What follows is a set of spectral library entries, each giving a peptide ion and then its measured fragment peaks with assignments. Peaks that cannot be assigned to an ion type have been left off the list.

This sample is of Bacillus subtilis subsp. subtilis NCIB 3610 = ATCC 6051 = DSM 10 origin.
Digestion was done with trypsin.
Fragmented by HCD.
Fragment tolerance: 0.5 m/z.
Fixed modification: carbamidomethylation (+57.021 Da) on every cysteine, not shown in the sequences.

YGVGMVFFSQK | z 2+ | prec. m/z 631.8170
-----
221.10|0.73 "b2";
257.17|0.10 "y2-H2O";
258.10|0.15 "y2-NH3";
275.17|0.22 "y2";
320.16|0.13 "b3";
345.17|0.24 "y3-NH3";
362.17|0.46 "y3";
377.17|0.11 "b4";
509.21|0.32 "y4";
510.23|0.12 "y4 isotope";
622.91|0.14 "precursor-H2O²⁺";
656.24|0.52 "y5";
657.27|0.17 "y5 isotope";
755.36|0.42 "y6";
756.36|0.14 "y6 isotope";
886.41|0.19 "y7";
943.41|1.00 "y8";
944.45|0.38 "y8 isotope";
1042.43|0.16 "y9";
1099.55|0.27 "y10";
1100.60|0.13 "y10 isotope"
-----
Confidence: confident

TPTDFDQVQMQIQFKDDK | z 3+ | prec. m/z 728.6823
-----
262.15|1.00 "y2";
377.16|0.52 "y3";
385.18|0.45 "y9³⁺";
505.10|0.47 "y4";
577.15|0.55 "y9²⁺";
582.35|0.44 "b10²⁺";
652.11|0.68 "y5";
677.18|0.54 "b6";
780.35|0.43 "y6";
805.22|0.47 "b7";
893.33|0.49 "y7";
904.43|0.53 "b8 or b15²⁺"
-----
Confidence: confident

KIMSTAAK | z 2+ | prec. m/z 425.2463
-----
201.02|0.04 "y2-NH3";
218.10|0.15 "y2";
224.12|0.08 "b2-H2O";
225.24|0.18 "b2-NH3";
242.12|0.12 "b2";
289.21|0.12 "y3";
345.25|0.03 "a3";
355.18|0.04 "b3-H2O";
356.13|0.05 "b3-NH3";
373.17|0.11 "b3";
390.30|0.16 "y4";
477.18|0.23 "y5";
543.19|0.04 "b5-H2O";
544.14|0.07 "b5-NH3";
608.16|1.00 "y6";
609.15|0.20 "y6 isotope";
675.32|0.04 "a7";
721.31|0.74 "y7";
722.31|0.14 "y7 isotope"
-----
Confidence: confident

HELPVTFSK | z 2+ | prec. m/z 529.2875
-----
234.21|0.53 "y2";
239.11|0.38 "a2";
249.07|0.26 "b2-H2O";
267.09|1.00 "b2";
380.22|0.54 "b3";
381.16|0.30 "y3";
382.14|0.06 "y3 isotope";
464.17|0.04 "y4-H2O";
477.12|0.05 "b4";
482.18|0.33 "y4";
483.24|0.06 "y4 isotope";
520.21|0.12 "precursor-H2O²⁺";
548.27|0.04 "a5";
576.13|0.18 "b5";
659.29|0.23 "b6-H2O";
677.22|0.16 "b6";
678.29|0.69 "y6";
679.35|0.12 "y6 isotope";
773.35|0.05 "y7-H2O";
791.37|0.55 "y7";
792.44|0.17 "y7 isotope";
806.32|0.05 "b7-H2O";
824.41|0.08 "b7";
902.42|0.08 "y8-H2O";
911.39|0.06 "b8";
920.47|0.32 "y8";
921.46|0.12 "y8 isotope"
-----
Confidence: confident